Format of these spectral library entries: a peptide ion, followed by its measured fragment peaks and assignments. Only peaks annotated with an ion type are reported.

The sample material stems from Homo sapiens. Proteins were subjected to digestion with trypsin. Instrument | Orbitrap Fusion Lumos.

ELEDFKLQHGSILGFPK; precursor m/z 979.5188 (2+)
215.138	153	a2
226.155	198	y2-H2O
243.134	77	b2
244.165	999	y2
391.232	110	y3
448.255	222	y4
469.192	166	b4-H2O
487.204	144	b4
561.339	117	y5
736.419	136	y13²⁺
818.477	254	y8
857.440	144	b7-H2O
875.453	112	b7
955.534	304	y9
970.516	293	parent-H2O²⁺
1003.515	87	b8
1066.569	111	y10-NH3
1083.589	172	y10
1140.570	95	b9
1196.674	306	y11
1324.768	156	y12
1397.718	111	b12
1510.788	113	b13
1696.885	85	b15-H2O
1697.865	85	b15-NH3
1714.878	272	b15
Conf.: near certain, 99%

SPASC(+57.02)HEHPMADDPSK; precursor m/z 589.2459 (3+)
147.112	182	y1
157.096	359	a2
185.091	251	b2
234.144	247	y2
256.129	152	b3
313.189	141	y3-H2O
331.197	999	y3
430.699	140	y8²⁺
446.223	122	y4
530.188	309	int. PMADD
560.236	128	y15³⁺
560.569	216	y15³⁺ M+1
632.282	163	y6
718.274	192	b13²⁺
718.775	201	b13²⁺ M+1
755.801	188	y13²⁺
791.326	309	y14²⁺
860.375	239	y8
906.355	217	b8
Conf.: near certain, 99%

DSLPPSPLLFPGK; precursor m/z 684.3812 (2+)
120.080	999	imm(F)
129.102	269	y1-H2O
130.086	151	y1-NH3
147.112	264	y1
204.134	100	y2
233.165	890	int. LF-CO
261.161	200	int. LF
282.144	106	int. PPS
298.139	203	b3-H2O
301.187	482	y3
448.259	161	y4
492.281	132	int. PPSPL
526.811	998	y10²⁺
605.364	176	int. PPSPLL
771.475	210	y7
955.564	275	y9
1052.615	486	y10
Conf.: near certain, 99%